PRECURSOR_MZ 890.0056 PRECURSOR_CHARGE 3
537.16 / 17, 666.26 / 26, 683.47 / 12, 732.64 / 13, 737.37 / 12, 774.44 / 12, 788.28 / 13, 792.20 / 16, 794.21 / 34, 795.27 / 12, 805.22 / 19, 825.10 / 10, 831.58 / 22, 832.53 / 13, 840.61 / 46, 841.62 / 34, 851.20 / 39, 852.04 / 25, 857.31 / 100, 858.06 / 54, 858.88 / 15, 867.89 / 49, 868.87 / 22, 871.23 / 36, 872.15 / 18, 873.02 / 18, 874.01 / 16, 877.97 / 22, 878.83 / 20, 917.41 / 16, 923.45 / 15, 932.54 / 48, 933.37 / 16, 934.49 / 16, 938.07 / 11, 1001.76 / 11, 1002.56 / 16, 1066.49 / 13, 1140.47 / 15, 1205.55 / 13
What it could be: {"LSSNC(+57.02)SGVEGDVT(+79.97)DEDEGAEM(+15.99)SQR": "good, 90%"}
PTMs: carbamidomethylation on C5, phosphorylation on T13 and oxidation on M21 | Formula: C98H159N30O51PS2 | Calculated mass: 2666.9950 Da | Bond coverage: 7 of 23 | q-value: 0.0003 | From protein: Inactive phospholipase C-like protein 2 (Plcl2, Q8K394) | Species: Mus musculus | Observed mass: 2666.995 Da | Stretches of unproven order: L1-V8, G10-V12, T13-E17, M21-R24
Interpreted peaks: 857.31 (precursor-H3PO4^3), 867.89 (y15^2), 932.54 (y16^2), 794.21 (y7), 666.26 (y5), 805.22 (b8), 537.16 (y4), 917.41 (b18-H3PO4^2 or b9-NH3), 923.45 (y8 or y16-H2O^2), 732.64 (y12^2 or y13-H3PO4^2), 1205.55 (b12), 1066.49 (b20^2), 788.28 (b8-NH3), 795.27 (y7 iso1), 737.37 (y6), 683.47 (y12-H3PO4^2), 938.07 (b17^2)

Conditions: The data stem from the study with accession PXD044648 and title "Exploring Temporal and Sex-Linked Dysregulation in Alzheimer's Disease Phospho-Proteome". Taxonomy: Mus musculus. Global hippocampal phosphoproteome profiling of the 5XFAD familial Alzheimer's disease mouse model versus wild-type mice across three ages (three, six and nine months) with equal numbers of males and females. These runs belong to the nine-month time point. Conditions of this sample: material: hippocampus; time: 9 months of age; extract: TiO2-enriched phosphopeptides. The sample was digested using trypsin. Setup: LTQ Orbitrap Elite, CID. Fragments were measured at unit resolution, so match them within 0.5 m/z.